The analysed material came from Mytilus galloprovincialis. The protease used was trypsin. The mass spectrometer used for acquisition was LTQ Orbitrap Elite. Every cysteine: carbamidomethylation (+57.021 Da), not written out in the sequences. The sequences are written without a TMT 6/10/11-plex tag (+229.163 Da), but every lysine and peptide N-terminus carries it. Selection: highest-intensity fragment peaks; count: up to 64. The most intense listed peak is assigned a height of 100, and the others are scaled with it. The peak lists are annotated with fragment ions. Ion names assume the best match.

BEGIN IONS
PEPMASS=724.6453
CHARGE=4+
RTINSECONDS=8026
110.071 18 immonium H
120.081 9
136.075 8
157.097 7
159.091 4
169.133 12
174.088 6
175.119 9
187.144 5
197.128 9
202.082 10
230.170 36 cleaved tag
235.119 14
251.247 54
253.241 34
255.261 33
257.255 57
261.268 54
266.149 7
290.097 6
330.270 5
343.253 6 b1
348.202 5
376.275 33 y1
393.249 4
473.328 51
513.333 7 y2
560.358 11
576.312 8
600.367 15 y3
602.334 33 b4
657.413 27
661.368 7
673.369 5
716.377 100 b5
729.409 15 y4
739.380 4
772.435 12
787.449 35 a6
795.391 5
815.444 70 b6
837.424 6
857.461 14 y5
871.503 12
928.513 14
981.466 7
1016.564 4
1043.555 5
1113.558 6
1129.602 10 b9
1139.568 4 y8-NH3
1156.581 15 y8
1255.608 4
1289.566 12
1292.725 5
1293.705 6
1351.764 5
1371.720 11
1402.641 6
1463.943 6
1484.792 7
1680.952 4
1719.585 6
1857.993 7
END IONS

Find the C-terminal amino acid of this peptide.
Lysine [K].

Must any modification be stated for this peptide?
No modifications to list.

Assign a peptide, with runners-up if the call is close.
1. LGSDNVISNSPVLTINNAQESHK (confidence 99%)

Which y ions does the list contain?
y1, y2, y3, y4, y5 and y8.

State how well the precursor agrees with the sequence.
A theoretical m/z of 724.6449 puts the error at +0.6 ppm.

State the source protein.
Hemicentin (MGAL_10B052986, A0A8B6GHQ6), residues 3540 to 3562; number of other genes with the same peptide: 1.